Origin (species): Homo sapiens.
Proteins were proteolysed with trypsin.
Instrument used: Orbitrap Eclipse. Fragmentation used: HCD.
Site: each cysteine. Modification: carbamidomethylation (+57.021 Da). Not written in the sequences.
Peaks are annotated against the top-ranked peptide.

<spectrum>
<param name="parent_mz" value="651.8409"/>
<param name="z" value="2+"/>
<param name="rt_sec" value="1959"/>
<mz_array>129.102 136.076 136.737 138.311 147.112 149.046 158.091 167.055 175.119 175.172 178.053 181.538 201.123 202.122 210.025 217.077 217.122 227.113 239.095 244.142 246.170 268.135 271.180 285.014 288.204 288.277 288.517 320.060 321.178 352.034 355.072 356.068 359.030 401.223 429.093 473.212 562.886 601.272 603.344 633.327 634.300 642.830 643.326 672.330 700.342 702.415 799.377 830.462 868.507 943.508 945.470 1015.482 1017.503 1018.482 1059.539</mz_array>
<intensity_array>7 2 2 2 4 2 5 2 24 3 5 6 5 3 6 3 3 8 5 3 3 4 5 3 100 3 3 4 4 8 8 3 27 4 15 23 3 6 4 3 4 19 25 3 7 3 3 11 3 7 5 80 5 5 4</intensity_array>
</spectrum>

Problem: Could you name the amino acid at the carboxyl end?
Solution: R, arginine.

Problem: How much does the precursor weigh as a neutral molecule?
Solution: Taking the proton mass 1.00728 off the m/z and then multiplying by 2 gives 1301.667 Da.

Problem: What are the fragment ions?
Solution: 158.09 is y1-NH3; 175.12 is y1; 201.12 is int. VT; 227.11 is b2-NH3; 244.14 is b2; 271.18 is y2-NH3; 288.20 is y2; 473.21 is b4; 601.27 is b5; 603.34 is y5; 642.83 is precursor-H2O 2+; 643.33 is precursor-NH3 2+; 700.34 is b6; 702.42 is y6; 830.46 is y7; 1015.48 is b9; 1059.54 is y9

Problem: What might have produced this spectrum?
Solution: SRNDQVVTDLR
Certainty: 99%

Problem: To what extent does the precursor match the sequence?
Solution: -1.2 ppm, based on a calculated m/z of 651.8417.